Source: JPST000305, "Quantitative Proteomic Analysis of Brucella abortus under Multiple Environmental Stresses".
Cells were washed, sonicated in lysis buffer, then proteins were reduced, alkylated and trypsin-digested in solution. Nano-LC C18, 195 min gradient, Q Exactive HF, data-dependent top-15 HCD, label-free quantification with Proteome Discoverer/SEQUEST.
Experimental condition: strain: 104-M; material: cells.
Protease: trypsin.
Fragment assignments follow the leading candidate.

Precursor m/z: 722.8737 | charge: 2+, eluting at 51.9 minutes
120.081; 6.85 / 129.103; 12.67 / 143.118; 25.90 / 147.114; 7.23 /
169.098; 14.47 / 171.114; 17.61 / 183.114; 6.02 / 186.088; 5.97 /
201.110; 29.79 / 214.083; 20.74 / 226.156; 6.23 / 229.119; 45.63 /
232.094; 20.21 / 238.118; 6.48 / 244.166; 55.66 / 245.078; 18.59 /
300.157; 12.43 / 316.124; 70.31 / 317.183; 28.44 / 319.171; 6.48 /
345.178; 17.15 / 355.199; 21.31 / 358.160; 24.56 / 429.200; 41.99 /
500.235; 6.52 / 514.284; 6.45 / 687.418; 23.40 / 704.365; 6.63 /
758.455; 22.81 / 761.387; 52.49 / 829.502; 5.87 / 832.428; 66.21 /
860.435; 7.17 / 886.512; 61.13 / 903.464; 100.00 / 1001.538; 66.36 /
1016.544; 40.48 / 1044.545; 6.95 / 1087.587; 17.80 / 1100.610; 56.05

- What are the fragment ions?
  - y1 +K, 147.114
- y2 +P, 244.166
- y6, 704.365
- y7 +G, 761.387
- y8 +A, 832.428
- y9 +A, 903.464
- y10 +L, 1016.544
- y11 +A, 1087.587
- b2 +LD, 229.119
- b3 +E, 358.160
- b4 +A, 429.200
- y1-H2O, 129.103
- y2-H2O, 226.156
- y3-H2O, 355.199
- internal-DE, 245.078

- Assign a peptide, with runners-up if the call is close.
  * LDEALAAGSLMEPK [confident]